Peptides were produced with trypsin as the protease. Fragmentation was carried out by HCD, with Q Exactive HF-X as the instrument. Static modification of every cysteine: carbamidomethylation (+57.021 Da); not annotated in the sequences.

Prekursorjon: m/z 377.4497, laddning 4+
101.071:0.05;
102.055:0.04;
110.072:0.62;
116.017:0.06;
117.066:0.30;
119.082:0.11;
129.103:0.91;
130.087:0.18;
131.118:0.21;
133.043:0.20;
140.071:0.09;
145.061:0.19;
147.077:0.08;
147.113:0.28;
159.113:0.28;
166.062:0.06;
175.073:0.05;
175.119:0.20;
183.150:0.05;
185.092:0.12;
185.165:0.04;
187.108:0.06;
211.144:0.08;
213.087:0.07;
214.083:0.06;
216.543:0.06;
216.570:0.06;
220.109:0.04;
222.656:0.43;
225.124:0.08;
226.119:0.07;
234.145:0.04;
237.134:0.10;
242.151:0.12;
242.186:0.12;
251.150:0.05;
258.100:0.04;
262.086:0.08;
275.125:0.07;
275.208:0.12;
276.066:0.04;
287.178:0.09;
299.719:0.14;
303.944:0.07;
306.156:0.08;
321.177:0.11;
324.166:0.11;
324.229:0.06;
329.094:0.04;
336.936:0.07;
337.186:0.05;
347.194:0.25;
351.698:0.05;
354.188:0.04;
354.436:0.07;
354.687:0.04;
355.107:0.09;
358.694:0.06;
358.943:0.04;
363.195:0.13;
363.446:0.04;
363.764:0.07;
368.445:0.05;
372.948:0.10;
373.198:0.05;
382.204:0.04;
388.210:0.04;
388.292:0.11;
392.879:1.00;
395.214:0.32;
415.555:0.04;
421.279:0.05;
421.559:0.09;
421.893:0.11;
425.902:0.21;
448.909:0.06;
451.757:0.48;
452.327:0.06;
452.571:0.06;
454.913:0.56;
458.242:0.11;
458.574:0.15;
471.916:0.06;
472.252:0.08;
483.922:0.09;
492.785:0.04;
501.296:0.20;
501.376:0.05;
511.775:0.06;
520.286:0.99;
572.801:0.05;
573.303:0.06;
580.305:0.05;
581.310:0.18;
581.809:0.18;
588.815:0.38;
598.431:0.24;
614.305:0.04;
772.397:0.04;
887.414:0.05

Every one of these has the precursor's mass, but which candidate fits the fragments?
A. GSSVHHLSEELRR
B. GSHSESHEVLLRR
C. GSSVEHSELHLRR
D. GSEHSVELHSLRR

Choice A (GSSVHHLSEELRR).

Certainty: 99%
Assignments: 102.06: Imm-E | 110.07: Imm-H | 117.07: a2 | 145.06: b2 | 147.08: int SS-CO | 159.11: int SV-CO | 175.07: int SS | 175.12: y1 | 187.11: int SV | 214.08: b3-H2O | 222.66: y3^2 | 237.13: int VH | 251.15: int HL | 275.13: int HH | 287.18: y4^2 | 306.16: int SVH-H2O | 324.17: int SVH | 347.19: y8^3 | 351.70: y5^2 | 363.20: y12^4 | 363.45: y12^4 M+1 | 372.95: prec-H2O^4 | 373.20: prec-H2O^4 M+1 | 388.21: int HHL | 392.88: y9^3 | 395.21: y6^2 | 425.90: y10^3 | 451.76: y7^2 | 454.91: y11^3 | 483.92: y12^3 | 511.78: y8-NH3^2 | 520.29: y8^2 | 580.31: y9-NH3^2 | 588.82: y9^2 | 772.40: y6-NH3